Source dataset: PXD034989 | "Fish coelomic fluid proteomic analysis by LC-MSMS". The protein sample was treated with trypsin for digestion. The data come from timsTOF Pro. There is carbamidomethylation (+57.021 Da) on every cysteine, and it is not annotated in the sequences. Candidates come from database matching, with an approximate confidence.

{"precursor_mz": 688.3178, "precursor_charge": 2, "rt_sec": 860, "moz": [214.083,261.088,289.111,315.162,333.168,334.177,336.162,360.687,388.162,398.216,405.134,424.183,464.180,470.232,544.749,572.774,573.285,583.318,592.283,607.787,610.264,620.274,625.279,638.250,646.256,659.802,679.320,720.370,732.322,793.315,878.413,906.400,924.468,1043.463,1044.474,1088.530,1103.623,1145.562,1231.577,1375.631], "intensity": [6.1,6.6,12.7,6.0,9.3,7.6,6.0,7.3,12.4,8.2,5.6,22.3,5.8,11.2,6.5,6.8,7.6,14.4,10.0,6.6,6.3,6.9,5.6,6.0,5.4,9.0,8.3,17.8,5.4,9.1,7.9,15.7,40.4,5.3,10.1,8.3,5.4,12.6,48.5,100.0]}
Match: GSSGYGFHLHGEK
ID confidence: 99%
Elemental formula: C61H86N18O19 | Calculated monoisotopic mass: 1374.6317 Da | Intensity explained: 70% | Cleavages seen: 9 of 12 | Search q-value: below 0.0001 | Protein match: Na(+)/H(+) exchange regulatory cofactor NHE-RF (LOC116067460, A0A8C9XNL2) | Location: 14-26 | Measured neutral mass: 1374.621 Da
Peak labels:
mz,ion
214.083,b3-H2O
289.111,b4
315.162,y3-H2O
333.168,y3
360.687,y6²⁺
388.162,b8-H2O²⁺
398.216,int FHL
470.232,y4
572.774,y10²⁺
583.318,y5
607.787,y11-NH3²⁺
638.250,b7-H2O
659.802,y12²⁺
679.320,p-H2O²⁺
720.370,y6
793.315,b8
906.400,b9
924.468,y8
1043.463,b10
1231.577,y11
1375.631,p